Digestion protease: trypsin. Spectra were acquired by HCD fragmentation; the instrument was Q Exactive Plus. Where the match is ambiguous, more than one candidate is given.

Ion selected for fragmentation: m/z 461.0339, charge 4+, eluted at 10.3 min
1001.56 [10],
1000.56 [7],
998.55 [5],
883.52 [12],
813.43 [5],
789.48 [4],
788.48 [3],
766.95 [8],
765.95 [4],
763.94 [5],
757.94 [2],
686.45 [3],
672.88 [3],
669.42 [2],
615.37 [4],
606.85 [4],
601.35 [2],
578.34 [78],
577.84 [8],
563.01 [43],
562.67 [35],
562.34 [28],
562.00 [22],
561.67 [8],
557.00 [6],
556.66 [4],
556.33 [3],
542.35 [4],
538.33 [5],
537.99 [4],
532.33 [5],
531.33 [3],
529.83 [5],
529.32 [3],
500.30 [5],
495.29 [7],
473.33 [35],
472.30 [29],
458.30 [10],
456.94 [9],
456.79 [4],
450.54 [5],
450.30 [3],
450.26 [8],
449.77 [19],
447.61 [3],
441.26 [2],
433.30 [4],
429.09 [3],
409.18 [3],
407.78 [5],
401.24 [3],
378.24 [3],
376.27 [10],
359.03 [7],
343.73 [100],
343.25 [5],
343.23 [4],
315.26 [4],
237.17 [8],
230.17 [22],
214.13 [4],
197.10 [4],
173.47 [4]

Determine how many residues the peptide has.
Its length is 11 residues.

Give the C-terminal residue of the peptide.
K, lysine.

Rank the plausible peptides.
1. [TMT6plex]-IGGK[TMT6plex]EPN[Deamidated]GRPK[TMT6plex] | 99%

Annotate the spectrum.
{"343.73": "y4²⁺", "578.34": "b7²⁺", "473.33": "y2", "472.30": "b5²⁺", "230.17": "cleaved tag", "449.77": "y6²⁺", "376.27": "y1", "456.94": "b9³⁺", "237.17": "y2²⁺", "500.30": "y10³⁺", "407.78": "b4²⁺", "343.25": "b1", "606.85": "b8²⁺", "315.26": "a1", "214.13": "internal GR", "401.24": "y5²⁺", "686.45": "y4", "441.26": "y6-NH3²⁺", "601.35": "internal GGK[TMT6plex]E", "669.42": "y4-NH3"}

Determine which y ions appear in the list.
y1, y2, y4, y5, y6 and y10.

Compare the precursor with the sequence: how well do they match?
The calculated m/z equals 461.0358; accordingly, the error equals -4.0 ppm.